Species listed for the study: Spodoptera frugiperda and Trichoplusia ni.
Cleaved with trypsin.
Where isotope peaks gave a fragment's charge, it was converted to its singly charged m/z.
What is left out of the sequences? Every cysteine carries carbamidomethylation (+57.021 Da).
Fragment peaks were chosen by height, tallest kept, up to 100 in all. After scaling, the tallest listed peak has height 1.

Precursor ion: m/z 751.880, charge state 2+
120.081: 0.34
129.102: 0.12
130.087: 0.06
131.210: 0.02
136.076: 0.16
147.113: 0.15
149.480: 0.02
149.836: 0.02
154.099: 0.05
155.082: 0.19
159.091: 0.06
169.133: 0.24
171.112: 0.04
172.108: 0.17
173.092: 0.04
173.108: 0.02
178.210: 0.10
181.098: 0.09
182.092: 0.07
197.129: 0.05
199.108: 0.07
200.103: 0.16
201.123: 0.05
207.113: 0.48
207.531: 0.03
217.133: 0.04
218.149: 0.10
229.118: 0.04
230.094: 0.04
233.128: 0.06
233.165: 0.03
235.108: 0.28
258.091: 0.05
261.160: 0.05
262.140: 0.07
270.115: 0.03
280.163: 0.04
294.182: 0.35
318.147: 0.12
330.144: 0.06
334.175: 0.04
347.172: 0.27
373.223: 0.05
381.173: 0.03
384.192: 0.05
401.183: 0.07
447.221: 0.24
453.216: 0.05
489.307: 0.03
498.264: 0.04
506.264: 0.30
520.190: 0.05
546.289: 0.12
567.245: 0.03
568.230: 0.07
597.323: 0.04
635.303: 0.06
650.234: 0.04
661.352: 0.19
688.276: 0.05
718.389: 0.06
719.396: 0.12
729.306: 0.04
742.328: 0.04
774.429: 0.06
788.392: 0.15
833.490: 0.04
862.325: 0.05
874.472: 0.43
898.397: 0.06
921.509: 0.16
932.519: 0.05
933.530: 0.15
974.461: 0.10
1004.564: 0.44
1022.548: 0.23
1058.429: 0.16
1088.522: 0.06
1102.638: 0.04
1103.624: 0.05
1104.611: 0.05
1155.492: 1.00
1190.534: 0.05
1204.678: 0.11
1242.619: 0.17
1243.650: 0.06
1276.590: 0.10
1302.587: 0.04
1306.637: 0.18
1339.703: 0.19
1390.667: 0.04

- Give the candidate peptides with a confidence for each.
    YPGYTFLGDASIAK (confident)

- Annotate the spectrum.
  120.081 imm(F), 129.102 y1-H2O, 130.087 y1-NH3, 136.076 imm(Y), 147.113 y1, 201.123 y2-NH3, 218.149 y2, 233.128 a2, 318.147 b3, 489.307 y5, 661.352 y7, 774.429 y8, 921.509 y9, 1022.548 y10, 1242.619 y12, 1339.703 y13

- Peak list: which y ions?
  y1, y2, y5, y7, y8, y9, y10, y12 and y13.

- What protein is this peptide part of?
  Alpha-(1,6)-fucosyltransferase (LOC113503692, A0A7E5WLJ2, Trichoplusia ni), residues 415 to 428.

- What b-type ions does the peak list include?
  b3.